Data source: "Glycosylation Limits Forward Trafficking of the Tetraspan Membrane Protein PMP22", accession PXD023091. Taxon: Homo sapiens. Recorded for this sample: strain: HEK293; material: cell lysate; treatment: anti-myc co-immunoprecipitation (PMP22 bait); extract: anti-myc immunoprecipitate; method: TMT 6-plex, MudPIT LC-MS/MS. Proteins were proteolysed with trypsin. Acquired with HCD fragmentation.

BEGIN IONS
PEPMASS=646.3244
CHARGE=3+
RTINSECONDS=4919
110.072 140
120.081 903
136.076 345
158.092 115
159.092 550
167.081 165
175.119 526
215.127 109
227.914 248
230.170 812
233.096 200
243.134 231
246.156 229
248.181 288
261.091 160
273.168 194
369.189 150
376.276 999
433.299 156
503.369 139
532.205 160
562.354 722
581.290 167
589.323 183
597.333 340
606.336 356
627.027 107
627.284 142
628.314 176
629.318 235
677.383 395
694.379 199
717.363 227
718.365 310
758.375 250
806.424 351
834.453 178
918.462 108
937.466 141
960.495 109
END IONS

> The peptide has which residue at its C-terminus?
K (lysine).

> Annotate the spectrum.
376.276 (y1), 230.170 (tag ion), 562.354 (y2), 159.092 (W immonium), 677.383 (y3), 806.424 (y4), 758.375 (b7), 694.379 (y9-H2O++), 273.168 (y2-NH3++), 581.290 (y7-H2O++), 532.205 (b5), 627.284 (b6-H2O), 937.466 (y5)

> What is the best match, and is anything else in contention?
M[+15.9949]GPTELLIEMEDWK[+229.1629] (confident)